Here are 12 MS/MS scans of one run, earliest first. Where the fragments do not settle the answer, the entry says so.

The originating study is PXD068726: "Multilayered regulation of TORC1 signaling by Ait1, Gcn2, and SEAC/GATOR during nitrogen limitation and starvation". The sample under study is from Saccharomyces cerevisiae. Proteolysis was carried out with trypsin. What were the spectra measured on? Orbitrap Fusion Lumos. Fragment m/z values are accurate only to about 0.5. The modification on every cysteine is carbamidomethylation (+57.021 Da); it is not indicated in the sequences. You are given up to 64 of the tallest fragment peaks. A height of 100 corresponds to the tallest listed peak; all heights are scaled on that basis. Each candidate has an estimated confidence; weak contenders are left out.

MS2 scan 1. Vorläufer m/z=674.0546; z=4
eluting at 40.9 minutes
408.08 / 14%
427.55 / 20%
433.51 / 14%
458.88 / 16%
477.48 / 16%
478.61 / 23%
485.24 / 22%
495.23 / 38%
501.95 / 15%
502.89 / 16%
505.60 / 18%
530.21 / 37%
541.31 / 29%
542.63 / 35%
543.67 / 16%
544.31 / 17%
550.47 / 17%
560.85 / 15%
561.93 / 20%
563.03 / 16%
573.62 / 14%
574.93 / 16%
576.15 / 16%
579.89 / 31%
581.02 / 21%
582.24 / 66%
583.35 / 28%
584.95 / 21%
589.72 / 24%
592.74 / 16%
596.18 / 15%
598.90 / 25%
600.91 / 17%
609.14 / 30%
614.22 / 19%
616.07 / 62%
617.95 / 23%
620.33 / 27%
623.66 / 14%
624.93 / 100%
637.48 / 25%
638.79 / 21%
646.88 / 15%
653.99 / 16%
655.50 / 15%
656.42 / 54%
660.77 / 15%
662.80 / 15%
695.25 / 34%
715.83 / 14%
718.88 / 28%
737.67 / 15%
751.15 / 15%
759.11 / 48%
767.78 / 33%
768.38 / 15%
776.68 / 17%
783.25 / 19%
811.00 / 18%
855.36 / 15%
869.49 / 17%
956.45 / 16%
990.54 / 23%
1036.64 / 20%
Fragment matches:
582.24 y6
495.23 y5
695.25 y7
767.78 b14-18^2
579.89 b16^3
583.35 y6 iso1
776.68 b15-98^2 or b14^2
869.49 y9
956.45 y10
408.08 y4
Sequence: KDTTRSPSHSNSSS[Phospho]PSSSSLSSSSSK picked at isotope +1
Confidence in the match: very weak, 25%
Other possibilities: KDTTRS[Phospho]PSHSNSSSPSSSSLSSSSSK picked at isotope +1 - very weak, 20%; KDTTRSPSHSNS[Phospho]SSPSSSSLSSSSSK picked at isotope +1 - very weak, 10%; KDTTRSPSHSNSS[Phospho]SPSSSSLSSSSSK picked at isotope +1 - very weak, 10%
The doubt is over which residue is modified.
Observed mass: 2692.189 Da (M+1 peak)

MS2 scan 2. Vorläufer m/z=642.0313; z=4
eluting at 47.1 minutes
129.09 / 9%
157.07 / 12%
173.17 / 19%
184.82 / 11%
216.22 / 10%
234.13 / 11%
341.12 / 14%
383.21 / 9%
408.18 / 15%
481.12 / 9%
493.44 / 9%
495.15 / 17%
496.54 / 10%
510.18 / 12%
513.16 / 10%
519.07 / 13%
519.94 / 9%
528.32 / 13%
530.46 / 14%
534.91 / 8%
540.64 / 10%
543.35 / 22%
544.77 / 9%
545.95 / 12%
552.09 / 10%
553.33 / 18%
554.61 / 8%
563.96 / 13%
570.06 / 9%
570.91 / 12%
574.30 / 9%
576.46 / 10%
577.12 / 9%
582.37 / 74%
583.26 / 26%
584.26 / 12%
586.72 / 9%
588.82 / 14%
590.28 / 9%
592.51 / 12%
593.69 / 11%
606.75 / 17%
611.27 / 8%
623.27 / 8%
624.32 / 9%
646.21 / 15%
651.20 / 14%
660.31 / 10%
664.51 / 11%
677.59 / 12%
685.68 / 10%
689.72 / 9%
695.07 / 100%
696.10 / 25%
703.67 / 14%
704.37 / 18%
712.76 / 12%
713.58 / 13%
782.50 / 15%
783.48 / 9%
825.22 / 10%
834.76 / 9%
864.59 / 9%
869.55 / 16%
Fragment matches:
695.07 y7
582.37 y6
583.26 y6 iso1
696.10 y7 iso1
543.35 b5-98
495.15 y5
869.55 y9
408.18 y4
782.50 y8
570.91 y12^2
712.76 b13^2 or b14-98^2
234.13 y2
825.22 b7
216.22 y2-18
783.48 y8 iso1
129.09 y1-18
623.27 b5-18
Sequence: DTTRS[Phospho]PSHSNSSSPSSSSLSSSSSK picked at isotope +1
Confidence in the match: moderate, 65%
Other possibilities: DT[Phospho]TRSPSHSNSSSPSSSSLSSSSSK picked at isotope +1 - very weak, 15%; DTT[Phospho]RSPSHSNSSSPSSSSLSSSSSK picked at isotope +1 - very weak, 10%
The doubt is over which residue is modified.
Observed mass: 2564.096 Da (M+1 peak)

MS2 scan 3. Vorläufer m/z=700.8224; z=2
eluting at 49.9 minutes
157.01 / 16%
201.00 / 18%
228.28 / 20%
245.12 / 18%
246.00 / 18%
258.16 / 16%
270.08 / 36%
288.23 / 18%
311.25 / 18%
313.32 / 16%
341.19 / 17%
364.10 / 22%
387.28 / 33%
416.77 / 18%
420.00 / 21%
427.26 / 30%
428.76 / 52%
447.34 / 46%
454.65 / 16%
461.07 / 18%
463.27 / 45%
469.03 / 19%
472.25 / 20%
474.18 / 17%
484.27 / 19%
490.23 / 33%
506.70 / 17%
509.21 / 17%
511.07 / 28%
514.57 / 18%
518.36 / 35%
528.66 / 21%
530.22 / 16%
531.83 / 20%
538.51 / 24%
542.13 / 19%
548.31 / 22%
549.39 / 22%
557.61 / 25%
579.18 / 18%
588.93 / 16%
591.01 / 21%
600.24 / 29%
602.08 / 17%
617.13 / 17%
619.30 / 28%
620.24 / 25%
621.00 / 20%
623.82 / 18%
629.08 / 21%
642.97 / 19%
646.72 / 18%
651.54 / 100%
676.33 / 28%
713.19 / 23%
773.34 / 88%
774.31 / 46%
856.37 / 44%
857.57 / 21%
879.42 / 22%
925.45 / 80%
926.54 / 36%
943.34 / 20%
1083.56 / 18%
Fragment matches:
651.54 p-98^2
773.34 y7
428.76 y8-98^2
447.34 y4
774.31 y7 iso1
856.37 y8-98
270.08 b3-18
387.28 y7^2
600.24 y11^2
676.33 y6
548.31 y5
943.34 y9-98
288.23 b3
201.00 b2
341.19 b4-18
530.22 y5-18
Sequence: ISSAST[Phospho]PQTSQGR picked at isotope +1
Confidence in the match: strong, 90%
Other possibilities: nothing close
Molecular formula: C52H91N18O25P | Observed mass: 1399.630 Da (M+1 peak) | Residues whose order the peaks leave open: I1-S2, A4-T6, S10-R13

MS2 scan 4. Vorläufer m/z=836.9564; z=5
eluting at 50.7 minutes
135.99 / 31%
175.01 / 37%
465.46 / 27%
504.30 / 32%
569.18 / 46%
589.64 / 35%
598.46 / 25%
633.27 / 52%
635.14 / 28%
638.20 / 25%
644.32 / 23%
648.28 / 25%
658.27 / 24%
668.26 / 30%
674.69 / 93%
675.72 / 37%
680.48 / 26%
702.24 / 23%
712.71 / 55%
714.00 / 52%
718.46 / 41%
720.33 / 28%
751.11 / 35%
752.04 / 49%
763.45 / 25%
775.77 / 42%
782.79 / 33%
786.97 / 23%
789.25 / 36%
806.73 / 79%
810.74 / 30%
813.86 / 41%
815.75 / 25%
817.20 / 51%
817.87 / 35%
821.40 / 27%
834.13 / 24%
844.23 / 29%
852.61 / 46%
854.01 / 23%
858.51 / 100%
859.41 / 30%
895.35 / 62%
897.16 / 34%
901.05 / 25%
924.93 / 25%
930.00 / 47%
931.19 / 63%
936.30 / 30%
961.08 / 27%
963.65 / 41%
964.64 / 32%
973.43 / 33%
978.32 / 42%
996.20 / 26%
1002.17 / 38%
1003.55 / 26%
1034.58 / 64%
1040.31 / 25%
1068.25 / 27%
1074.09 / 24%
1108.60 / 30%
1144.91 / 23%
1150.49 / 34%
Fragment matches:
1034.58 y9
633.27 y5
817.20 p-98^5
175.01 y1 or b2
504.30 y4
1108.60 y18^2
720.33 y6
635.14 b6
996.20 y25^3
763.45 b7
1040.31 b19^2
648.28 b12^2
702.24 y6-18
Sequence: SSVSHHQTTNDTSQHSDDDS[Phospho]NDRRENDSNISETVER picked at isotope +1
Confidence in the match: weak, 45%
Other possibilities: SSVSHHQTTNDTSQHS[Phospho]DDDSNDRRENDSNISETVER picked at isotope +1 - very weak, 10%; SSVSHHQTTNDTSQHSDDDSNDRRENDS[Phospho]NISETVER picked at isotope +1 - very weak, 10%; SSVSHHQTTNDTS[Phospho]QHSDDDSNDRRENDSNISETVER picked at isotope +1 - very weak, 5%
The doubt is over which residue is modified.
Observed mass: 4179.746 Da (M+1 peak)

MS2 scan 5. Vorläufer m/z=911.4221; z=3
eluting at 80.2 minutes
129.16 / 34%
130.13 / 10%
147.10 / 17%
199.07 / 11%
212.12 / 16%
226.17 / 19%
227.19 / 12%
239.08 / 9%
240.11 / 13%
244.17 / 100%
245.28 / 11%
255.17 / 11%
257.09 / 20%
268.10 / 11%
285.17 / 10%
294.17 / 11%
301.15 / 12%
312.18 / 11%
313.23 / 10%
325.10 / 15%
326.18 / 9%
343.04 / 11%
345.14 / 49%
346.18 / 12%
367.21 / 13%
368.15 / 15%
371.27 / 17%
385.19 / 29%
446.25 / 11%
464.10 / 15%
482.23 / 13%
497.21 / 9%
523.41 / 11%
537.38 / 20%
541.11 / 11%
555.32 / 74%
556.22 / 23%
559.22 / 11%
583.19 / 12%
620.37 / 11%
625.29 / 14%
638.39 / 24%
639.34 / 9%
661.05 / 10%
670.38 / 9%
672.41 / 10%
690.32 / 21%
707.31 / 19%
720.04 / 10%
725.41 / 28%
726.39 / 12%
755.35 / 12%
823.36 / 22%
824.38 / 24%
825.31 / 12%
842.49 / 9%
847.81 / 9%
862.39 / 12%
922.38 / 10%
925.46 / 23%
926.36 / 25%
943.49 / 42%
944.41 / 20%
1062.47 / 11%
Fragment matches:
244.17 y2
555.32 y5
345.14 y3
943.49 b9
129.16 b2^2 or y1-18
385.19 b3
725.41 y7-98
926.36 b9-17
824.38 b8-18 or y8-98
638.39 y6-98
925.46 b9-18
556.22 y5 iso1
823.36 y7
944.41 b9 iso1
257.09 b2
226.17 y2-18
147.10 y1
368.15 b3-17
482.23 b4
367.21 b3-18
240.11 b2-17
726.39 y7-98 iso1
755.35 b7
1062.47 y10-98
922.38 y8
497.21 y9^2
239.08 b2-18
639.34 y6-98 iso1
842.49 b8
Sequence: KQQPTGDSTPSGTATNS[Phospho]AVST[Phospho]PLTPK picked at isotope +1
Confidence in the match: weak, 50%
Other possibilities: KQQPTGDSTPSGTAT[Phospho]NSAVST[Phospho]PLTPK picked at isotope +1 - very weak, 20%; KQQPTGDSTPS[Phospho]GTATNSAVST[Phospho]PLTPK picked at isotope +1 - very weak, 10%; KQQPTGDSTPSGT[Phospho]ATNSAVST[Phospho]PLTPK picked at isotope +1 - very weak, 5%
The doubt is over which residue is modified.
Observed mass: 2731.244 Da (M+1 peak)

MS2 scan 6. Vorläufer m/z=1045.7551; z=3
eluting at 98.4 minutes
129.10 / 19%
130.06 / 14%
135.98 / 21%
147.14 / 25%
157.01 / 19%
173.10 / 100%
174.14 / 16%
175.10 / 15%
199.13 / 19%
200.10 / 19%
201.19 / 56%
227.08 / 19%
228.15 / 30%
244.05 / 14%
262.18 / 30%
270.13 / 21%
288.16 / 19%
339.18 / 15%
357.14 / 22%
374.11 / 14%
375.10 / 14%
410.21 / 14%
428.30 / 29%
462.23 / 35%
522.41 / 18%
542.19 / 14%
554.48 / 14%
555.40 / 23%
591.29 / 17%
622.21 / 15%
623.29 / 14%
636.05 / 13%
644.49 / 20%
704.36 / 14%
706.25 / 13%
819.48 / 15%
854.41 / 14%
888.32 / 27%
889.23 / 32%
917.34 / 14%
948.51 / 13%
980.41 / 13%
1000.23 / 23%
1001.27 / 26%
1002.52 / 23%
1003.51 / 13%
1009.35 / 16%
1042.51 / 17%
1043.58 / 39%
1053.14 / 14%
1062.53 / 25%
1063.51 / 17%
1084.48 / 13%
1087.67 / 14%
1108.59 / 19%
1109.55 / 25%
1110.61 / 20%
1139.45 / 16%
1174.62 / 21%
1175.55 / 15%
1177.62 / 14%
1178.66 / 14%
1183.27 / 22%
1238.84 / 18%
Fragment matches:
173.10 a2
201.19 b2
462.23 y4
262.18 y2
428.30 b5-98
1062.53 y9
1109.55 b22-98^2
147.14 y1
270.13 b3-18
129.10 y1-18
288.16 b3
1063.51 y9 iso1
591.29 y5
1139.45 b12-17
819.48 y7
410.21 y7^2
1177.62 y10
704.36 y6
Sequence: SLSS[Phospho]AQSSSSGPSSSS[Phospho]EEDDSRDIESLDK picked at isotope +1
Confidence in the match: very weak, 10%
Other possibilities: SLSS[Phospho]AQSSSSGPSSS[Phospho]SEEDDSRDIESLDK picked at isotope +1 - very weak, 10%; SLSS[Phospho]AQSSSSGPSS[Phospho]SSEEDDSRDIESLDK picked at isotope +1 - very weak, 10%; SLSS[Phospho]AQSSSSGPS[Phospho]SSSEEDDSRDIESLDK picked at isotope +1 - very weak, 5%
The doubt is over which residue is modified.
Observed mass: 3134.243 Da (M+1 peak)

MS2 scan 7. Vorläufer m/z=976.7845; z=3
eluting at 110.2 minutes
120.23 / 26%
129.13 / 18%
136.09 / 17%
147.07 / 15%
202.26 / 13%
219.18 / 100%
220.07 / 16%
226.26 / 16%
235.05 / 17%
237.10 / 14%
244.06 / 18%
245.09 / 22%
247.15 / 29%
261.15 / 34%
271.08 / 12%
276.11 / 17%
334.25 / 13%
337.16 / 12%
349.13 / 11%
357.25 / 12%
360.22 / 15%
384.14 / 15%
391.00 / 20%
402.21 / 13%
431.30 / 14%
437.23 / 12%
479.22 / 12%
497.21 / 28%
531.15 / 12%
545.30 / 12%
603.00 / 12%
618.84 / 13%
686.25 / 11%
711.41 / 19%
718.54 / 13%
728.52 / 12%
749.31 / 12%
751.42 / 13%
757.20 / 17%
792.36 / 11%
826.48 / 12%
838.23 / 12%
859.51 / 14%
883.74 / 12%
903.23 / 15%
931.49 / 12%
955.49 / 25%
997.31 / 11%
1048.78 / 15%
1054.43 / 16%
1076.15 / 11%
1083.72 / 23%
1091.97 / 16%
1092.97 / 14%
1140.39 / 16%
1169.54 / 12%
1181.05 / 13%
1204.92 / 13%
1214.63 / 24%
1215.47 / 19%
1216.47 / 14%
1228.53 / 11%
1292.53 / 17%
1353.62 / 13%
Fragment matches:
219.18 a2
261.15 y2
247.15 b2
497.21 y4
955.49 y8
711.41 y6
129.13 y1-18
136.09 Imm-Y
1140.39 y19^2
1054.43 y9
147.07 y1
360.22 y3
334.25 b3
1169.54 y10
479.22 y4-18
826.48 y7
Sequence: VFSSNLSYANHLEES[Phospho]DVEDTLHVNK picked at isotope +1
Confidence in the match: moderate, 65%
Other possibilities: VFSSNLS[Phospho]YANHLEESDVEDTLHVNK picked at isotope +1 - very weak, 10%; VFSS[Phospho]NLSYANHLEESDVEDTLHVNK picked at isotope +1 - very weak, 10%
The doubt is over which residue is modified.
Observed mass: 2927.332 Da (M+1 peak)

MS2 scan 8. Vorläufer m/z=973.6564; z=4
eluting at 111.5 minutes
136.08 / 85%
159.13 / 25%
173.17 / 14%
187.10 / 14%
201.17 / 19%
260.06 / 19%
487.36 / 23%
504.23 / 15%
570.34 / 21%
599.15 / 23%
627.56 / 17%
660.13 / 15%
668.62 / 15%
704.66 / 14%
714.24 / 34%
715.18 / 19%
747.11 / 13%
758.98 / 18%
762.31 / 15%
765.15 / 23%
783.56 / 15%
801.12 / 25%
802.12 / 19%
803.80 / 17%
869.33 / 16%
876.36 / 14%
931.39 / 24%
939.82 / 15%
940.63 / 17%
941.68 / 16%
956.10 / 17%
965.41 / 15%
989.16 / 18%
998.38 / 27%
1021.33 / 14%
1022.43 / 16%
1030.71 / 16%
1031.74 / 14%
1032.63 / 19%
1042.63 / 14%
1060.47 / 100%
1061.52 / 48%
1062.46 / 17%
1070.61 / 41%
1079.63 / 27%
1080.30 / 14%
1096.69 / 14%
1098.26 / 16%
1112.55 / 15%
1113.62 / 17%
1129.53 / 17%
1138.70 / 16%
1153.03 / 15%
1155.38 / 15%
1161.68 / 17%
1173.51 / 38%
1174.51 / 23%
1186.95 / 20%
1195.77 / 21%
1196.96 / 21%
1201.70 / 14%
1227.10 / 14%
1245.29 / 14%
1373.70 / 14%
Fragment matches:
1060.47 y9
136.08 Imm-Y
1061.52 y9 iso1
1070.61 b9
1173.51 y10
1079.63 b18-98^2
1174.51 y10 iso1
487.36 y8^2 or y4-17
260.06 y2
201.17 b2
940.63 b16-98^2
1022.43 y25^3
504.23 y4
660.13 b16^3
762.31 y6
965.41 b8-18
1373.70 y12
876.36 y7
173.17 a2
Sequence: EAEHMNDRSS[Phospho]SKS[Phospho]QDDDYYVSLLSPNEEEDIK picked at isotope +1
Confidence in the match: very weak, 10%
Other possibilities: EAEHMNDRSS[Phospho]S[Phospho]KSQDDDYYVSLLSPNEEEDIK picked at isotope +1 - very weak, 10%; EAEHMNDRS[Phospho]SSKS[Phospho]QDDDYYVSLLSPNEEEDIK picked at isotope +1 - very weak, 10%; EAEHMNDRSS[Phospho]SKSQDDDYY[Phospho]VSLLSPNEEEDIK picked at isotope +1 - very weak, 5%
The doubt is over which residue is modified.
Observed mass: 3890.596 Da (M+1 peak)

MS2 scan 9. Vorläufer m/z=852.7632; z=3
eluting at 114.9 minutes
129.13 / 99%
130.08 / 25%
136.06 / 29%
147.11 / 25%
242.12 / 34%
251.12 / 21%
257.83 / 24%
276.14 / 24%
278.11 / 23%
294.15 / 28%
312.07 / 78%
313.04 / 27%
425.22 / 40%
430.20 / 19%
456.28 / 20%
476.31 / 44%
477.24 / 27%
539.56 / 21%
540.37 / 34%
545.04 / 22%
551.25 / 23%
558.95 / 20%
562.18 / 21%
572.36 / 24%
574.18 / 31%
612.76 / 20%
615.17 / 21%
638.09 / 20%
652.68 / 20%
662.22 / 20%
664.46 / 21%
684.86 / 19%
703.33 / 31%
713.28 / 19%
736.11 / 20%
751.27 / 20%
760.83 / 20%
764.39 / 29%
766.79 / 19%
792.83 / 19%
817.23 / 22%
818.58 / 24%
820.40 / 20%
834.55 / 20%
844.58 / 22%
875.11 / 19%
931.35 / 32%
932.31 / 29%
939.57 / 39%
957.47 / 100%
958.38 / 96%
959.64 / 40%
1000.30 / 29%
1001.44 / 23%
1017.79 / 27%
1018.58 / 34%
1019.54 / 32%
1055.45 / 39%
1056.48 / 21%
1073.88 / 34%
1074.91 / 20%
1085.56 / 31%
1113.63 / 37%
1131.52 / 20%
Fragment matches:
957.47 y9-98 or b17^2
129.13 y1-18
312.07 b3
476.31 y4
959.64 y17-98^2
425.22 b4
1055.45 y9
1018.58 b9
1073.88 y19-98^2
540.37 b5
931.35 b8
1085.56 y10-98
703.33 b6
136.06 Imm-Y
294.15 b3-18
147.11 y1
278.11 y2
1056.48 y9 iso1
1131.52 b10
751.27 b13^2
713.28 y12^2
Sequence: SSHIDYLDSIQLKPTTLS[Phospho]PTMK picked at isotope +1
Confidence in the match: weak, 50%
Other possibilities: SSHIDYLDSIQLKPTT[Phospho]LSPTMK picked at isotope +1 - weak, 40%; SSHIDYLDSIQLKPT[Phospho]TLSPTMK picked at isotope +1 - very weak, 5%
The doubt is over which residue is modified.
Observed mass: 2555.268 Da (M+1 peak)

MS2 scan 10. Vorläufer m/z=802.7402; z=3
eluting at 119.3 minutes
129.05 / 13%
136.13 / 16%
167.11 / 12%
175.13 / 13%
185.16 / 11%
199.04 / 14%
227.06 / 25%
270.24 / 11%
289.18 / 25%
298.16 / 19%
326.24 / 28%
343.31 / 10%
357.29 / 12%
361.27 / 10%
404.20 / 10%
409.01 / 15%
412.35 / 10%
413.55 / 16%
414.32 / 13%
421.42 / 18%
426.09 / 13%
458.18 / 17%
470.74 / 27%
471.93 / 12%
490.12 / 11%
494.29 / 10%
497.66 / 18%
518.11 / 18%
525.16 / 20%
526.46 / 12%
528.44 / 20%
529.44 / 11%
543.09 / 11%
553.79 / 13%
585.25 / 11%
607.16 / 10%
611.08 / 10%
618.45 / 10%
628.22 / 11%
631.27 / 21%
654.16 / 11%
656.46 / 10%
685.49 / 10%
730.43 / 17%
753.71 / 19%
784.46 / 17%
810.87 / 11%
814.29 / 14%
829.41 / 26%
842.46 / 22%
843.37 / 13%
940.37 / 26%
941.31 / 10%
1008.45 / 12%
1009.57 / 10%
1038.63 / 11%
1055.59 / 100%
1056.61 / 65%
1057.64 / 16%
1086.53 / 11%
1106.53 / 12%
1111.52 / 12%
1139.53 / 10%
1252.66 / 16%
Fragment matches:
1055.59 y9
1056.61 y9 iso1
470.74 b8^2 or b9-98^2
829.41 y7
940.37 b8
289.18 y2
227.06 b2-17
842.46 b8-98
631.27 y5
528.44 y9^2
518.11 y4
730.43 y6
1252.66 b12-98
129.05 a1
553.79 b10-18^2
843.37 b8-98 iso1
175.13 y1
357.29 b3
585.25 y10^2
1139.53 b11-98
404.20 y3
941.31 b8 iso1
Sequence: RSLSS[Phospho]SNQPSLLPEVVLNDNR picked at isotope +1
Confidence in the match: weak, 40%
Other possibilities: RSLS[Phospho]SSNQPSLLPEVVLNDNR picked at isotope +1 - very weak, 30%; RSLSSS[Phospho]NQPSLLPEVVLNDNR picked at isotope +1 - very weak, 20%; RS[Phospho]LSSSNQPSLLPEVVLNDNR picked at isotope +1 - very weak, 5%
The doubt is over which residue is modified.
Observed mass: 2405.199 Da (M+1 peak)

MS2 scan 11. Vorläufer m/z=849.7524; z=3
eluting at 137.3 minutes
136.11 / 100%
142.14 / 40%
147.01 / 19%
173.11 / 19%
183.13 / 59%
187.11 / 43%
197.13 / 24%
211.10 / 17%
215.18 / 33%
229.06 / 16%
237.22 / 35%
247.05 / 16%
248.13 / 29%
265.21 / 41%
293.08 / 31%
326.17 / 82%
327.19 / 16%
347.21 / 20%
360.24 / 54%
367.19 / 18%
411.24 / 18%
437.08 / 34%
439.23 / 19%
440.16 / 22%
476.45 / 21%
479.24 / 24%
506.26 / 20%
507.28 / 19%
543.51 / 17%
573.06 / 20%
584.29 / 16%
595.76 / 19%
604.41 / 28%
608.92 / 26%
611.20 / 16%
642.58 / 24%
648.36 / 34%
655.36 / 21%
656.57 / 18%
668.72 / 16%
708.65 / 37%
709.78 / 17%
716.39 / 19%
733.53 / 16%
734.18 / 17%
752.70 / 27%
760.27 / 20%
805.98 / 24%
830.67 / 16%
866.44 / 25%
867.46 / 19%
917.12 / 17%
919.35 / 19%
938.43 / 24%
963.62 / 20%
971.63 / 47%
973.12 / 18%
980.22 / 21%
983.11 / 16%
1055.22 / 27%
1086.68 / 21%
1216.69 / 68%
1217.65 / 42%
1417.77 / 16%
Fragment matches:
136.11 Imm-Y
360.24 b3-18
187.11 a2
648.36 y17^3 or y18-98^3
215.18 b2
248.13 y2
604.41 y5 or b5
752.70 y14-98^2
608.92 y11-98^2
866.44 y16-98^2
479.24 a4
197.13 b2-18
476.45 y4
347.21 y3
439.23 y11^3
716.39 y6-17
919.35 y8
147.01 y1
367.19 y6^2
733.53 y6
Sequence: LTYEPIDLSSILS[Phospho]DGEEKEVTK picked at isotope +1
Confidence in the match: strong, 90%
Other possibilities: LTYEPIDLSS[Phospho]ILSDGEEKEVTK picked at isotope +1 - very weak, 10%
The doubt is over which residue is modified.
Molecular formula: C108H177N24O44P | Observed mass: 2546.235 Da (M+1 peak) | Residues whose order the peaks leave open: L1-T2, Y3-I11, L12-D14, G15-E16, E17-K18

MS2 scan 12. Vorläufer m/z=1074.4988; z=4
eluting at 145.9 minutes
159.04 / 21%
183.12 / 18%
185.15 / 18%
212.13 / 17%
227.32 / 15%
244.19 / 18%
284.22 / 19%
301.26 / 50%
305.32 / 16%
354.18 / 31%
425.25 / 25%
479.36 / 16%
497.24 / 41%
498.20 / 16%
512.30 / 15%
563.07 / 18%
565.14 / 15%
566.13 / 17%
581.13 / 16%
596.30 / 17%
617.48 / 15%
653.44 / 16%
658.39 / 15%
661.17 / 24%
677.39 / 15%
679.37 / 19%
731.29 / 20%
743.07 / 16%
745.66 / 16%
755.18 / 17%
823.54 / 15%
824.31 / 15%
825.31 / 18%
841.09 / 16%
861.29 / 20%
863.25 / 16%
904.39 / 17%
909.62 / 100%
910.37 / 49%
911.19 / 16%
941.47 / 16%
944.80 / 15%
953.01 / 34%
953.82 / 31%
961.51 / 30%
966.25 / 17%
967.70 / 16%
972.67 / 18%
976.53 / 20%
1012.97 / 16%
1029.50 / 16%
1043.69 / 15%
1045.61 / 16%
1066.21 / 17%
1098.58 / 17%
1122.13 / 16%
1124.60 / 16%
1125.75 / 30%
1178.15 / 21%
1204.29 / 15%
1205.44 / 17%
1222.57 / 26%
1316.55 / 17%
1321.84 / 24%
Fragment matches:
909.62 y16^2
301.26 y3
497.24 y5
953.01 y17^2
354.18 b3-98
961.51 y9
425.25 b4-98
159.04 Imm-W
861.29 b15-98^2 or y15^2
284.22 y3-17
563.07 y10^2
244.19 y2
596.30 y6
1124.60 y10
498.20 y5 iso1
479.36 y5-18
512.30 b5-98
Sequence: S[Phospho]FHASS[Phospho]PPFNSIWNSNTNQLSPPLEEQYHLDVPVGPK picked at isotope +1
Confidence in the match: weak, 50%
Other possibilities: SFHAS[Phospho]S[Phospho]PPFNSIWNSNTNQLSPPLEEQYHLDVPVGPK picked at isotope +1 - very weak, 10%
The doubt is over which residue is modified.
Observed mass: 4293.966 Da (M+1 peak)